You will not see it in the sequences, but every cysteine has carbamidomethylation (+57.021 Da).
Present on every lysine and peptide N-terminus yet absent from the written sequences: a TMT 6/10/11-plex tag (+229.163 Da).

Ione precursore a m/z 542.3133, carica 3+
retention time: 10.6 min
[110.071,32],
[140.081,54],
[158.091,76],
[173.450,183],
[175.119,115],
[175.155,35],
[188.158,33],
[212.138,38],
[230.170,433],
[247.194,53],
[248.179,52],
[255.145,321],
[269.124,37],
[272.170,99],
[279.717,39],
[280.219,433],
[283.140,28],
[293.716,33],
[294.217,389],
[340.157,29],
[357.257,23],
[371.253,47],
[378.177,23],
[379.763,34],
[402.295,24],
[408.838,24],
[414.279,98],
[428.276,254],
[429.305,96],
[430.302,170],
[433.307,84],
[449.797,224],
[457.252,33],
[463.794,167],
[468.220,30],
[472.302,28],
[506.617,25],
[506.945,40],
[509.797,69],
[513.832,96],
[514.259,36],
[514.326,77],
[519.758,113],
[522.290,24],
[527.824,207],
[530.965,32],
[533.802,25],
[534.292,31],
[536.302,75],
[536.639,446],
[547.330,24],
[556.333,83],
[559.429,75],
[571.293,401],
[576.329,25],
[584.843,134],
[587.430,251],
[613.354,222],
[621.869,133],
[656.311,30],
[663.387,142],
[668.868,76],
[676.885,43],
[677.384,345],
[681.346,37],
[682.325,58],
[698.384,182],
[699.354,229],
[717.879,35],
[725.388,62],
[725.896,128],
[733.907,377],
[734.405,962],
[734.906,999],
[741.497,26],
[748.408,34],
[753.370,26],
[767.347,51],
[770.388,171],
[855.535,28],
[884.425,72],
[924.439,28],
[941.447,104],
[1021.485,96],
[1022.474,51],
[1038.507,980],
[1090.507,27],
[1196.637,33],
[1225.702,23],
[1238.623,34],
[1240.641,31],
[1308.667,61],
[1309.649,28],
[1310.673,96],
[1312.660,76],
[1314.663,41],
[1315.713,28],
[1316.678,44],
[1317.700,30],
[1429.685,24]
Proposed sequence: KPGNAQGGGQPR
Probability: 0.99
Alternatives: none
Mods: only the fixed ones | Theoretical neutral mass: 1623.9211 Da | Error: -1.9 ppm | Bonds covered: 11 of 11 | Measured neutral mass: 1623.918 Da
Explained peaks:
mz,ion
158.091,y1-NH3
175.119,y1
230.170,cleaved tag
255.145,y2-NH3
269.124,int PGN
272.170,y2
283.140,int GQP
294.217,b1²⁺
371.253,b3²⁺
428.276,b4²⁺
457.252,y4
463.794,b5²⁺
468.220,int PGNAQ
519.758,y11²⁺
527.824,b6²⁺
536.302,precursor-H2O³⁺
536.639,precursor-NH3³⁺
547.330,b7-H2O²⁺
556.333,b7²⁺
559.429,a1
571.293,y6
576.329,b8-NH3²⁺
584.843,b8²⁺
587.430,b1
613.354,b9²⁺
668.868,b10-NH3²⁺
677.384,b10²⁺
682.325,y7-NH3
699.354,y7
741.497,b3
753.370,y8-NH3
770.388,y8
855.535,b4
884.425,y9
924.439,y10-NH3
941.447,y10
1021.485,y11-NH3
1038.507,y11
1225.702,b9

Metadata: Sample: Arabidopsis thaliana. The sample: material: seedling. Proteolytic enzyme: trypsin. Which instrument and fragmentation? Q Exactive and HCD.